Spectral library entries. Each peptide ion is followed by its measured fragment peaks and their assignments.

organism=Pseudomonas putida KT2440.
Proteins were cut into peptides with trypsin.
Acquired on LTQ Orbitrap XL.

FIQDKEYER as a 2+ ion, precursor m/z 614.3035
233.164 | 1.00 <a2>
967.445 | 0.58 <y7>
475.718 | 0.48 <y7-NH3++>
475.222 | 0.43 <y7-H2O++>
120.081 | 0.39 <immonium F>
86.097 | 0.34 <immonium L/I>
175.118 | 0.31 <y1>
839.383 | 0.31 <y6>
129.102 | 0.23
540.773 | 0.23 <y8++>
101.071 | 0.15 <immonium Q>
484.227 | 0.14 <y7++>
724.358 | 0.14 <y5>
261.160 | 0.13 <b2>
950.430 | 0.07 <y7-NH3>
596.268 | 0.07 <y4>
467.218 | 0.04 <y3>
How sure: 99%

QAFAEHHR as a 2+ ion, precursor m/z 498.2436
489.733 | 1.00 <prec-NH3++>
489.238 | 0.79 <prec-H2O++>
175.119 | 0.71 <y1>
796.387 | 0.49 <y6>
129.102 | 0.44
449.238 | 0.44 <y3>
120.081 | 0.38 <immonium F>
110.072 | 0.38 <immonium H>
649.319 | 0.25 <y5>
182.094 | 0.19 <b2-H2O>
491.603 | 0.19
312.177 | 0.18 <y2>
172.107 | 0.16 <a2>
84.081 | 0.13
70.066 | 0.12
578.279 | 0.12 <y4>
398.697 | 0.11 <y6++>
491.930 | 0.11
262.152 | 0.10
How sure: 99%